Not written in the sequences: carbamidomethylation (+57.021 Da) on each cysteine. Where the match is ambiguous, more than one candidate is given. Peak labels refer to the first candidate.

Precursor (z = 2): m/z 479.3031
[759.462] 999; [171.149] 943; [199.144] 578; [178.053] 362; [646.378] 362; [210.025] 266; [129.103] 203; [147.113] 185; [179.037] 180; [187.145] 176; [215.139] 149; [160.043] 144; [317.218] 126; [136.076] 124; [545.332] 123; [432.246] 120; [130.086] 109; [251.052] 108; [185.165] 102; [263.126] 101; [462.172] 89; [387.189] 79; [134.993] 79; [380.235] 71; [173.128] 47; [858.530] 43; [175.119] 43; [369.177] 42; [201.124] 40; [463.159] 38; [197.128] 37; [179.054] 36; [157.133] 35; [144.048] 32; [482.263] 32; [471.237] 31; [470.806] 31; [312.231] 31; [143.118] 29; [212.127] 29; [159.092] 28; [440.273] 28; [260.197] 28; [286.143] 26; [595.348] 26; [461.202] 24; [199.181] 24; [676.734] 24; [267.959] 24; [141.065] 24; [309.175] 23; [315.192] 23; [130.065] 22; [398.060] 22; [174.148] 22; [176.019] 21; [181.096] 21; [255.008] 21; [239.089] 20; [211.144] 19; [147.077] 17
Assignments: 147.113 [y1]; 260.197 [y2]; 317.218 [y3]; 432.246 [y4]; 545.332 [y5]; 646.378 [y6]; 759.462 [y7]; 380.235 [y7++]; 858.530 [y8]; 199.144 [b2]; 312.231 [b3]; 129.103 [y1-H2O]; 130.086 [y1-NH3]; 171.149 [a2]; 187.145 [int IT-CO]; 197.128 [int IT-H2O]; 215.139 [int IT]; 387.189 [int TIDG]
Best hit: VVITIDGIK
How sure: 0.99
Modified residues: none
Mass error: +1.1 ppm
Explained intensity: 64%
Backbone bonds with an ion: 8 of 8
Protein match: IPT/TIG domain-containing protein (tgrM1, Q54IJ6)
Residues: 347-355
Species: Dictyostelium discoideum
Precursor neutral mass: 956.592 Da

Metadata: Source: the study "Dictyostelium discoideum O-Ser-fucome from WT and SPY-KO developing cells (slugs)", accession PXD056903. Taxon: Dictyostelium discoideum. O-fucosylated proteins of Dictyostelium discoideum slugs were captured by immunoprecipitation with anti-O-Ser-fucose antibodies. Wild-type AX3 was compared with a spy knockout lacking the O-fucosyltransferase, using three biological replicates with three technical replicates each. Conditions of this sample: strain: AX3; genotype: wild type; treatment: immunoprecipitation with anti-O-Ser-fucose antibody; extract: anti-FOS immunoprecipitate. Peptides were generated by digestion with trypsin. The instrument was Q Exactive Plus, and the fragmentation method was HCD.